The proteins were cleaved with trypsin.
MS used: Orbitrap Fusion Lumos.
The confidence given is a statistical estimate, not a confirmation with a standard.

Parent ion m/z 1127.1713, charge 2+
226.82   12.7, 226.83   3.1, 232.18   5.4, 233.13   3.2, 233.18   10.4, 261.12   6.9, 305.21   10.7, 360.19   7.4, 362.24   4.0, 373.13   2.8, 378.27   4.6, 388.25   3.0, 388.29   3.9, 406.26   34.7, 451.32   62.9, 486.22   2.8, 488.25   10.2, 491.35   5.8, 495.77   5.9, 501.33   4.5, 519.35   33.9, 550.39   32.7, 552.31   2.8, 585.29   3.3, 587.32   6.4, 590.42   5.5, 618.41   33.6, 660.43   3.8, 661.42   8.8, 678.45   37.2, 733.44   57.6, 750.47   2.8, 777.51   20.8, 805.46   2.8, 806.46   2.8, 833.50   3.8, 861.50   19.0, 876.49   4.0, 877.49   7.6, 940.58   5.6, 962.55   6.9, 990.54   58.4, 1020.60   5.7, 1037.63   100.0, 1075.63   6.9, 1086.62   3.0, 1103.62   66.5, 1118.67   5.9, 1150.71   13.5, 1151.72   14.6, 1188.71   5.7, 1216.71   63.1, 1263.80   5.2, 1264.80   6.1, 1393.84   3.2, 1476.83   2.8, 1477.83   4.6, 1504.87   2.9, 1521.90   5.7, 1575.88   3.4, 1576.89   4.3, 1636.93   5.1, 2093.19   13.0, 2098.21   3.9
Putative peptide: (tmtpro)-TIVDQELLPYVQVK(tmtpro), 99%
Modifications: a TMTpro tag on the N-terminus and a TMTpro tag on K14; Chemical formula: C92[13C]14H175N19[15N]4O29; Intensity explained: 87%; Bonds covered: 13 of 13; Neutral mass: 2252.328 Da; Stretches of unproven order: none
Identified fragments:
1037.63  y6
1103.62  b7
1216.71  b8
451.32  y1
990.54  b6
733.44  b4
678.45  y3
406.26  b1
519.35  b2
618.41  b3
550.39  y2
777.51  y4
861.50  b5
1151.72  y7 isotope
1150.71  y7
305.21  whole tag
488.25  int. PYVQ
661.42  y3-17
360.19  int. PYV
261.12  int. PY
962.55  a6
1075.63  a7
587.32  int. PYVQV
1264.80  y8 isotope
491.35  a2
1020.60  y6-17
1188.71  a8
940.58  y5
590.42  a3
1263.80  y8
1477.83  b10 isotope
378.27  a1
501.33  b2-18
1576.89  b11 isotope
833.50  a5
660.43  y3-18
1575.88  b11
233.13  int. PY-28
1476.83  b10
373.13  int. DQE
486.22  int. DQEL